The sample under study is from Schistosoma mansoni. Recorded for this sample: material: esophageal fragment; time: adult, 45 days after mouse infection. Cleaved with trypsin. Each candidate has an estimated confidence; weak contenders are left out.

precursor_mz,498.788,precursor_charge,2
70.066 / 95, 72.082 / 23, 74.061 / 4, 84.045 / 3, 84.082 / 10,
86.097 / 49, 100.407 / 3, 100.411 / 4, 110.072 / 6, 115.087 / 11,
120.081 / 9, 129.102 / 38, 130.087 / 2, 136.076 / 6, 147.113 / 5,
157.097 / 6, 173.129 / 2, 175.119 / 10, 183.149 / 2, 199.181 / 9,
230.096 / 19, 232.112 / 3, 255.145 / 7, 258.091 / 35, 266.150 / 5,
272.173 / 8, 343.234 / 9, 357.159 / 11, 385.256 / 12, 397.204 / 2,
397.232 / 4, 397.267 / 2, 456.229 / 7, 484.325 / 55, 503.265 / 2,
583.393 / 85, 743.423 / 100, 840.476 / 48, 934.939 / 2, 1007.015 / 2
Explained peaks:
Imm-P	70.066
Imm-V	72.082
Imm-L/I	86.097
a2	129.102
b2	157.097
y1	175.119
internal-PC[Carbamidomethyl]-CO	230.096
y2-NH3	255.145
internal-PC[Carbamidomethyl]	258.091
y2	272.173
internal-VPC[Carbamidomethyl]	357.159
y3	385.256
internal-VPC[Carbamidomethyl]V	456.229
y4	484.325
y5	583.393
y6	743.423
y7	840.476
ID: GVPC[Carbamidomethyl]VVLPR (high, 99%)
Modifications: carbamidomethylation on C4 | Theoretical neutral mass: 995.5586 Da | Backbone bonds with an ion: 7 of 8 | Order not shown by the fragments: G1-V2